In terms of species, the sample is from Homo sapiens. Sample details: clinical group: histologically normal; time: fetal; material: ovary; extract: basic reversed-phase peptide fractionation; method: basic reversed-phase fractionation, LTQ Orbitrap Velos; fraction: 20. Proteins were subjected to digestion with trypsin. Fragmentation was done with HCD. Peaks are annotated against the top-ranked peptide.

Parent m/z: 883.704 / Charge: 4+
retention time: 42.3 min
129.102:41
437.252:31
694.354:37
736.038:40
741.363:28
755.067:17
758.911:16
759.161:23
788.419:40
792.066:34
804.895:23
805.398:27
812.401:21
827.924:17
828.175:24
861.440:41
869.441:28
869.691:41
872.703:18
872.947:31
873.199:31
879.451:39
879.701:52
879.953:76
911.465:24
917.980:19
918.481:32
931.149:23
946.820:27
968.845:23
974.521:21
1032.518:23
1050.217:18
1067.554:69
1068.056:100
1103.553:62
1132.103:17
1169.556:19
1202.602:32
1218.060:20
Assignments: [(437.25, "y3+ +VYR"), (694.35, "y6+ +AAD"), (804.90, "y13++"), (861.44, "y14++ +L"), (917.98, "y15++ +L"), (974.52, "y16++ +L"), (1067.55, "y18++ +GE"), (788.42, "y20+++ +TK"), (931.15, "y24+++"), (968.85, "y25+++ +L"), (741.36, "b6+"), (812.40, "b7+ +A"), (911.47, "b8+ +V"), (1169.56, "b10+ +EE"), (946.82, "b24+++"), (1032.52, "b27+++ +AAD"), (879.45, "parent-NH3++++"), (805.40, "y13++ isotope"), (879.70, "parent-NH3++++ isotope"), (879.95, "parent-NH3++++ 2nd isotope"), (918.48, "y15++ isotope"), (1068.06, "y18++ isotope")]
Best match: [Gln->pyro-Glu]-QIC[Carbamidomethyl]DKLAVEETKGELLLQLC[Carbamidomethyl]RLEDAADVYR
Assignment confidence: strong, 90%
Next best: -
Modified residues: cyclisation to pyroglutamate on the N-terminus, carbamidomethylation on C3 and carbamidomethylation on C20; Explained intensity: 61%; Backbone bonds with an ion: 12 of 29; Protein: N-alpha-acetyltransferase 15, NatA auxiliary subunit (NAA15, Q9BXJ9); Species: Homo sapiens; Observed mass: 3530.787 Da